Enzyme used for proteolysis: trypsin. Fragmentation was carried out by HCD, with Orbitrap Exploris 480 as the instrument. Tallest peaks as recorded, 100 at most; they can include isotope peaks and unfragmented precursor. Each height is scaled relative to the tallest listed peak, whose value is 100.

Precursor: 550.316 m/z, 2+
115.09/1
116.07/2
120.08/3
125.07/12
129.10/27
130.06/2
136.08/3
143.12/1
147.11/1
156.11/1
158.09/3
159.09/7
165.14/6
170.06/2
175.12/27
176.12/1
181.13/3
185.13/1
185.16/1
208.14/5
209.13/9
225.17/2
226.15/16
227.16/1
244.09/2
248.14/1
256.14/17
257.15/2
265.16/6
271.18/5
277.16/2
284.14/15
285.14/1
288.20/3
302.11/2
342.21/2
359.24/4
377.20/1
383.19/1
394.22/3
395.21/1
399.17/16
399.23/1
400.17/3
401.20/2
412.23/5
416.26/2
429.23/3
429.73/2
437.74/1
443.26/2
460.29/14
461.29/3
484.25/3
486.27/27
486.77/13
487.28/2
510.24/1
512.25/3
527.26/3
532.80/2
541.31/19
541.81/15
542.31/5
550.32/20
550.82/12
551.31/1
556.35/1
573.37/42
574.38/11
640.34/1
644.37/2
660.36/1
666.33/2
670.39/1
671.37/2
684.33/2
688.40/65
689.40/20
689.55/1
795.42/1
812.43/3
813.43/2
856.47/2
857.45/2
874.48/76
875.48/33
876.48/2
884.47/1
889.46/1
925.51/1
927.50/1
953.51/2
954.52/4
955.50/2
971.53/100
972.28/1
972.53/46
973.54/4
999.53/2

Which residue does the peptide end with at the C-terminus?
The residue is arginine (R).

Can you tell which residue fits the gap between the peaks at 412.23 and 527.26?
The spacing comes out at 115.03. That corresponds to aspartate (D), residue mass 115.03.

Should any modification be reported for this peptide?
No, there is none to report.

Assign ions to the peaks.
175.12: y1 +R, 288.20: y2 +L, 359.24: y3 +A, 460.29: y4 +T, 573.37: y5 +I, 688.40: y6 +D, 874.48: y7 +W, 437.74: y7(2+), 971.53: y8 +P, 486.27: y8(2+), 226.15: b2 +KP, 412.23: b3 +W, 527.26: b4 +D, 640.34: b5 +I, 812.43: b7 +TA, 925.51: b8 +L, 158.09: y1-NH3, 271.18: y2-NH3, 342.21: y3-NH3, 443.26: y4-NH3, 556.35: y5-NH3, 670.39: y6-H2O, 671.37: y6-NH3, 856.47: y7-H2O, 857.45: y7-NH3, 429.23: y7-NH3(2+), 208.14: b2-H2O, 209.13: b2-NH3, 394.22: b3-H2O, 395.21: b3-NH3, 541.31: precursor-H2O(2+), 550.32: precursor(2+), 185.13: int(AL), 256.14: int(PW-CO), 284.14: int(PW), 302.11: int(WD), 399.17: int(PWD), 401.20: int(DITA), 512.25: int(PWDI), 684.33: int(PWDITA), 159.09: Imm-W, 176.12: y1 M+1, 227.16: b2 M+1, 257.15: int(PW-CO) M+1, 285.14: int(PW) M+1, 400.17: int(PWD) M+1, 429.73: y7-NH3(2+) M+1, 461.29: y4 M+1, 486.77: y8(2+) M+1, 541.81: precursor-H2O(2+) M+1, 542.31: precursor-H2O(2+) M+2, 550.82: precursor(2+) M+1, 574.38: y5 M+1, 689.40: y6 M+1, 813.43: b7 M+1, 875.48: y7 M+1, 876.48: y7 M+2, 972.53: y8 M+1, 973.54: y8 M+2

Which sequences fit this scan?
1. KPWDITALR (99%)